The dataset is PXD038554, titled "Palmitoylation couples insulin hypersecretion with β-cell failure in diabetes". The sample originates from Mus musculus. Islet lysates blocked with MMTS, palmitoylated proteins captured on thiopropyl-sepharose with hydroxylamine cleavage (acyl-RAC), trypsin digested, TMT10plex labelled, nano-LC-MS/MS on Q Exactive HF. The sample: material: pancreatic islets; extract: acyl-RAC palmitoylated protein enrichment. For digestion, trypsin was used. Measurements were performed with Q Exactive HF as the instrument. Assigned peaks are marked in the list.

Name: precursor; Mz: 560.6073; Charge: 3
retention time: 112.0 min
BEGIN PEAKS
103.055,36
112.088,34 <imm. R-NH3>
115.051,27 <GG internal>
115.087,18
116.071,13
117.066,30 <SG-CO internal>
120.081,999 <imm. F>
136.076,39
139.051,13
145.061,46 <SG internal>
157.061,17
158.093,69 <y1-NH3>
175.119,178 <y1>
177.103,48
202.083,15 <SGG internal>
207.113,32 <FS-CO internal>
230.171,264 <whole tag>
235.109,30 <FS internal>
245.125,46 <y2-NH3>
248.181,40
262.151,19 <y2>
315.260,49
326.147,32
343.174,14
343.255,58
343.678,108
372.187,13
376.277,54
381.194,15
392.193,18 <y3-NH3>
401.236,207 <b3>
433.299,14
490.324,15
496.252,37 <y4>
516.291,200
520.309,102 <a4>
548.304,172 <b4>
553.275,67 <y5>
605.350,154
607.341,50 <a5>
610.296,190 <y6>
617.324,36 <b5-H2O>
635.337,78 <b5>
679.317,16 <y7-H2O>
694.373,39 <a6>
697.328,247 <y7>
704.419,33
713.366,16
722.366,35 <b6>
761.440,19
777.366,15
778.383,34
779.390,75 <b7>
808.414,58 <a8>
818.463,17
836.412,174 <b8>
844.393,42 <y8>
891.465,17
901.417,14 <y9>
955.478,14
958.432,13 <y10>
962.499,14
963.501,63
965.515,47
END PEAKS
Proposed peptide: [TMT6plex]-GGGFSSGGFSGGSFSR, probability 0.99
Modified residues: a TMT 6/10/11-plex tag on the N-terminus
Elemental formula: C70[13C]4H107N20[15N]O24
Calculated mass: 1678.7902 Da
Bonds covered: 12 of 15
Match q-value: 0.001
From protein: Keratin, type I cytoskeletal 10 (KRT10, P13645)
Measured neutral mass: 1678.800 Da
Termini: one end was not made by the enzyme